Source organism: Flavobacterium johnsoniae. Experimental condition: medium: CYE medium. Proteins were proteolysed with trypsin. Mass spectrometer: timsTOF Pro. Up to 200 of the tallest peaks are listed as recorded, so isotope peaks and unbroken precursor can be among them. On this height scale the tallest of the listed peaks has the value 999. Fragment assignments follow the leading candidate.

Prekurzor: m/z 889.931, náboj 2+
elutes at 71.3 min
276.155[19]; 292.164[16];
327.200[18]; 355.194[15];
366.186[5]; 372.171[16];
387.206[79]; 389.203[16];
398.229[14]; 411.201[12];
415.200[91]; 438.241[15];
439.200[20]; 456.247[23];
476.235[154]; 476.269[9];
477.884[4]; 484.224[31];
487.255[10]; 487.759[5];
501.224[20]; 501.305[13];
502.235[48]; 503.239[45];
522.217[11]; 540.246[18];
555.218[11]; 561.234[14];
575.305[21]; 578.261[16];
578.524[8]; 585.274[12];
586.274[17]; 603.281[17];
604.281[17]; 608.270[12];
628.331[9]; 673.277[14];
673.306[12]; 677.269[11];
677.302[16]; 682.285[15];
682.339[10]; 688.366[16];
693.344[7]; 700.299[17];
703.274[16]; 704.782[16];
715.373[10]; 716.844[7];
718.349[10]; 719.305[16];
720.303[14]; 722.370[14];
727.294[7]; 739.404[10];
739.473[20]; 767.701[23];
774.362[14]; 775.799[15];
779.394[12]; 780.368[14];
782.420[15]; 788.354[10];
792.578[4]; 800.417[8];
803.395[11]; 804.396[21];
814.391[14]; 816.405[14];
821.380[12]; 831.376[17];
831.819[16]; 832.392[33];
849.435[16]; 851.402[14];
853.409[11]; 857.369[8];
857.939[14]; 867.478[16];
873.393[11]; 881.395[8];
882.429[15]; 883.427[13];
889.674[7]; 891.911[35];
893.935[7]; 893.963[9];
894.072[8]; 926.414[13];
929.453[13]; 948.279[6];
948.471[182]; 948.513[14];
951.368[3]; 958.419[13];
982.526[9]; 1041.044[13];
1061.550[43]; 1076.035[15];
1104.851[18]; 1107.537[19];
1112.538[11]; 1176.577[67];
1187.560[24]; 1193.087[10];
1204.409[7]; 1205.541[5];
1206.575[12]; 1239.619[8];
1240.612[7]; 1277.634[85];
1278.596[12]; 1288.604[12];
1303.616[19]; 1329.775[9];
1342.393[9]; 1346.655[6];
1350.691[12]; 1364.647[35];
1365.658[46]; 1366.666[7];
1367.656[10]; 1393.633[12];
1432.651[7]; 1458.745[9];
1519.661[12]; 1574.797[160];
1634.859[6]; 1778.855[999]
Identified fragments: {"276.155": "y2", "355.194": "internal GPIS", "387.206": "a4", "415.200": "b4", "476.235": "y4", "484.224": "b5-H2O", "487.255": "internal LPEF", "502.235": "b5", "575.305": "y5", "585.274": "b6-H2O", "603.281": "b6", "700.299": "b7-H2O", "722.370": "y6", "779.394": "y14-NH3++", "803.395": "a8", "816.405": "y15++", "831.376": "b8", "851.402": "y7", "948.471": "y8", "1061.550": "y9", "1176.577": "y10", "1239.619": "b12-CH4SO", "1240.612": "b12-CH4SO 13C", "1277.634": "y11", "1303.616": "b12", "1346.655": "y12-H2O", "1364.647": "y12", "1365.658": "y12 13C", "1366.666": "y12 13C2", "1432.651": "b13", "1574.797": "y14", "1778.855": "precursor"}
Ranking:
- M[Oxidation]GPISTDLPEFVEAEK	0.99
PTMs: oxidation on M1
Elemental formula: C78H123N17O28S
Theoretical neutral mass: 1777.8444 Da
Share of listed intensity explained: 64%
From protein: succinate dehydrogenase (SAMN05444388_109143, A0A1M5S6G5)
Precursor neutral mass: 1777.847 Da
Stretches of unproven order: P3-I4, E15-K16